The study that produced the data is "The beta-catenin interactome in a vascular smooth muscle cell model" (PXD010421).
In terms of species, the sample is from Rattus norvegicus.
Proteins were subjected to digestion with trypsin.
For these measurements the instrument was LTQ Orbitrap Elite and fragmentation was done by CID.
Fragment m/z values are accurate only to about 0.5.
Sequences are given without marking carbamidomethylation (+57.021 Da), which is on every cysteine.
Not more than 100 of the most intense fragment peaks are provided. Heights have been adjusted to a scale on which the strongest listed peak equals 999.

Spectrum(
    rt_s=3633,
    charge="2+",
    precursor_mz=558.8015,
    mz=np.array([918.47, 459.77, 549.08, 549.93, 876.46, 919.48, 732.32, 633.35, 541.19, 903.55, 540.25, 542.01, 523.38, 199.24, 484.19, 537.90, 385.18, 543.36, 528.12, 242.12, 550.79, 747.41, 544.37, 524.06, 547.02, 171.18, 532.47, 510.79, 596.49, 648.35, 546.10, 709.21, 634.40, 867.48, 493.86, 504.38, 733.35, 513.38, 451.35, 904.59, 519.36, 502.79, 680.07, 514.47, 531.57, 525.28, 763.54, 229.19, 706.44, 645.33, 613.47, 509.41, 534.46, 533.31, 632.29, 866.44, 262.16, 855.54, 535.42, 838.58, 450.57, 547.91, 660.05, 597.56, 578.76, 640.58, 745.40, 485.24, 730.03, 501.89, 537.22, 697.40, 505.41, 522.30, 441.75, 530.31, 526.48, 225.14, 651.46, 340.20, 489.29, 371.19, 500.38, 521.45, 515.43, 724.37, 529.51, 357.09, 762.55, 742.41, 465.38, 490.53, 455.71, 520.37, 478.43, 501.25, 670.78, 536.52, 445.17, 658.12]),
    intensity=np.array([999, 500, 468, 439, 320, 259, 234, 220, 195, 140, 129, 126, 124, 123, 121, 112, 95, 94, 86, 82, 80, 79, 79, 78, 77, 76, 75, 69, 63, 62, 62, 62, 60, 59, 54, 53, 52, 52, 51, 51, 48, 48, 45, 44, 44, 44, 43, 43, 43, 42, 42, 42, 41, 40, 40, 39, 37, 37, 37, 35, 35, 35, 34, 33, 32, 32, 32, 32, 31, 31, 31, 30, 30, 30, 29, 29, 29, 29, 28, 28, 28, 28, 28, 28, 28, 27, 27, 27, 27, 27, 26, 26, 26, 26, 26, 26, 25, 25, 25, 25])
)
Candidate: VVWVEELDK
Confidence: 50%
Next best: VVWVEEIDK, 50%
Leucine and isoleucine cannot be told apart here.
Precursor neutral mass: 1115.588 Da
Peak labels for the first candidate: 262.16: y2, 633.35: y5, 732.32: y6, 918.47: y7, 459.77: y7^2, 199.24: b2, 385.18: b3, 484.19: b4, 742.41: b6, 855.54: b7, 724.37: b6-H2O, 171.18: a2, 485.24: b4 13C, 634.40: y5 13C, 733.35: y6 13C, 919.48: y7 13C